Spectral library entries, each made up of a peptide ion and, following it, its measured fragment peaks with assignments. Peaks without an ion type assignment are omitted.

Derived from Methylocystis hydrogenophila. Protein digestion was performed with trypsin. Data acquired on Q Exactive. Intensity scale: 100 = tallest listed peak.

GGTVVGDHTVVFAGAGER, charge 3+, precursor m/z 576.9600
120.08: 87 [imm F], 173.13: 18 [int(TV-CO)], 175.12: 52 [y1], 191.12: 13 [int(FA-CO)], 198.09: 24 [b3-H2O], 201.12: 12 [int(TV)], 216.10: 24 [b3], 219.11: 26 [int(FA)], 297.16: 30 [b4-H2O], 315.17: 22 [b4]
361.18: 16 [y3], 432.22: 13 [y4], 462.24: 20 [b10 2+], 489.24: 100 [y5], 560.28: 76 [y6], 563.29: 17 [y11-H2O 2+], 572.30: 12 [y11 2+], 649.32: 14 [y13-H2O 2+], 649.82: 14 [y13-NH3 2+], 658.32: 20 [y13 2+]
698.85: 22 [y14-H2O 2+], 707.35: 88 [y7], 707.86: 46 [y14 2+], 757.39: 13 [y15 2+], 806.41: 66 [y8], 824.39: 14 [b9], 905.48: 41 [y9], 923.46: 21 [b10], 1006.53: 23 [y10], 1022.53: 20 [b11]
Assignment confidence: 99%